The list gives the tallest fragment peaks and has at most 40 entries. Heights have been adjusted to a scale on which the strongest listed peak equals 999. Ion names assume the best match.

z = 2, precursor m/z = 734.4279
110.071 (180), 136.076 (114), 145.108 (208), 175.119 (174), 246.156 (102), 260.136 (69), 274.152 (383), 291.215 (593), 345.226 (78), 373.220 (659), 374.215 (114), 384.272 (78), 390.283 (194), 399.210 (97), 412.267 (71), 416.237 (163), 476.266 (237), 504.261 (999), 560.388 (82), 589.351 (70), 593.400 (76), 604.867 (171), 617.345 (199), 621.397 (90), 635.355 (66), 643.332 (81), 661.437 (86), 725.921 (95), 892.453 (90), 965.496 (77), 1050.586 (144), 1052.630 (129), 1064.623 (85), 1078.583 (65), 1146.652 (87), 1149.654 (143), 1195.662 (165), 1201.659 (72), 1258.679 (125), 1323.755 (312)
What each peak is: 291.215 y1+, 390.283 y2+, 560.388 y4+, 661.437 y5+, 1052.630 y8+, 604.867 y9++, 260.136 b1+, 416.237 b2+, 965.496 b7+, 1078.583 b8+, 399.210 b2-NH3+, 643.332 b4-NH3+, 1050.586 a8+, 725.921 prec-NH3++, 145.108 intact tag
Peptide: (itraq4)-DRPFFTGLVK(itraq4), 99%
Mods: an iTRAQ 4-plex tag on the N-terminus and an iTRAQ 4-plex tag on K10 | Theoretical neutral mass: 1466.8489 Da | Mass error: -5.2 ppm | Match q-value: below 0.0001 | Observed mass: 1466.841 Da

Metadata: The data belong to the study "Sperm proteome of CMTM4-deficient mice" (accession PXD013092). Organism: Mus musculus. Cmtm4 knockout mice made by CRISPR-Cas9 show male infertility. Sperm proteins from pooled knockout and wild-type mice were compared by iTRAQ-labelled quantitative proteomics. Experimental condition: material: sperm; itraq mix: Cmtm4 knockout and wild type. Peptides were produced with trypsin as the protease. Instrument: Q Exactive.